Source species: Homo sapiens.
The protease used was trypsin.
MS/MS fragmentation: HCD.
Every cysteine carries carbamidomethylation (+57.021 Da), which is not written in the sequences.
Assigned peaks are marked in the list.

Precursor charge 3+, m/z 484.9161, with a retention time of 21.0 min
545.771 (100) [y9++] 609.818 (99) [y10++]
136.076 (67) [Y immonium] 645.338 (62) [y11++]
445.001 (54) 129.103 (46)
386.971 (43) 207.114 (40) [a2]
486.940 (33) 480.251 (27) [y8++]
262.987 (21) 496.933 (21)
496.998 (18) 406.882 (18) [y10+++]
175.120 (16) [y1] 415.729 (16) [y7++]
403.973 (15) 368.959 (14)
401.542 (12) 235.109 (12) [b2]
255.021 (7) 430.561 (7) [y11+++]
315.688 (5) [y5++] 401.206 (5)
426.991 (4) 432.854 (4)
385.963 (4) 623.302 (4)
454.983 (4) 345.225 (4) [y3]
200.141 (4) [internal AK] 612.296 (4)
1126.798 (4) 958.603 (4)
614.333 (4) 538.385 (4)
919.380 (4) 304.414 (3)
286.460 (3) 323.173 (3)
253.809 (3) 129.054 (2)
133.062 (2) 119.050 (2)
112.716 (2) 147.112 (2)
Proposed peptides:
- YAKMEAEREAVR (99%)
Modified residues: none
Molecular formula: C61H101N19O20S
Calculated monoisotopic mass: 1451.7191 Da
Precursor mass error: +5.1 ppm
Backbone bonds with an ion: 8 of 11
Organism: Homo sapiens
Precursor neutral mass: 1451.726 Da